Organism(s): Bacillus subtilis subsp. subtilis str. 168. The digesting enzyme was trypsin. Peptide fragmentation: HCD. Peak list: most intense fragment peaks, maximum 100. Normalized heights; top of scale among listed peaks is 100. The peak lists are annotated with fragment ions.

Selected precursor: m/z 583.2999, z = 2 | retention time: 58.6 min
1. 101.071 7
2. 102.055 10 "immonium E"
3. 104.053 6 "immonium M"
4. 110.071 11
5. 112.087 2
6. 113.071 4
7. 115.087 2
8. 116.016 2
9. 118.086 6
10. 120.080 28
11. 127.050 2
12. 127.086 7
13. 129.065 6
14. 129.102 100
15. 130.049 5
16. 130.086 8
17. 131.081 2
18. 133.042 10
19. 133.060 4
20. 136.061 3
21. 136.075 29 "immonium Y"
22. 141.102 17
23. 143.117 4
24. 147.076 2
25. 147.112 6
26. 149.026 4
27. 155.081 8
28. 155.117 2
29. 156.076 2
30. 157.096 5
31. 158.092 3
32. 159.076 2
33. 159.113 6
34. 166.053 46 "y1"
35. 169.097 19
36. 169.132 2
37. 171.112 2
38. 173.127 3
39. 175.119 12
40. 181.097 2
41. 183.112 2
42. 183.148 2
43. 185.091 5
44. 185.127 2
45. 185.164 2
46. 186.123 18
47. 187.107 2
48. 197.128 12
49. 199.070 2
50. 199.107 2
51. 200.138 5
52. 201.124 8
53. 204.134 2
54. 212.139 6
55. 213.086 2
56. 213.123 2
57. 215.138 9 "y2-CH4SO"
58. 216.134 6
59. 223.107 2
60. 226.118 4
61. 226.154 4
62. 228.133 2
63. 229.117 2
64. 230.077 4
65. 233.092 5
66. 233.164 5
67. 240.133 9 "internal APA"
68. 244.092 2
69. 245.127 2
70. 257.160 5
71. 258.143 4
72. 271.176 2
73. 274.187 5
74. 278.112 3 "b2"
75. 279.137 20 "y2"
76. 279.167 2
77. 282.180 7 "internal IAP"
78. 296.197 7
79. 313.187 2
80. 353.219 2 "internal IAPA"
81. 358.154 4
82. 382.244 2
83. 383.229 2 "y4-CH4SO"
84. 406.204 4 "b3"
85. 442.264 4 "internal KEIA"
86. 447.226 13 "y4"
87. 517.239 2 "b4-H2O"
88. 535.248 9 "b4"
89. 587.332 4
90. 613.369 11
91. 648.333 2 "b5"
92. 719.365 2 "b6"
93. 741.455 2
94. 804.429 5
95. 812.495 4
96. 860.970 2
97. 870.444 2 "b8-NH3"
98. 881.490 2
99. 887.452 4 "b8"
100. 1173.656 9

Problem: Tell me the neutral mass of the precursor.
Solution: 1164.585 Da = 2 × (m/z − 1.00728).

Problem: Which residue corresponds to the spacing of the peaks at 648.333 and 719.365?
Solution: The match is alanine (A): gap 71.032, residue mass 71.037.

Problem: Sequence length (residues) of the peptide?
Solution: 10 residues in total.

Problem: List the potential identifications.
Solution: YNKEIAPALM[Oxidation]
Confidence: 0.99

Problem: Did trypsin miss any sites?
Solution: After K3; 1 in total.

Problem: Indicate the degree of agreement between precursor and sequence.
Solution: We calculate m/z 583.2997, so the error is +0.3 ppm.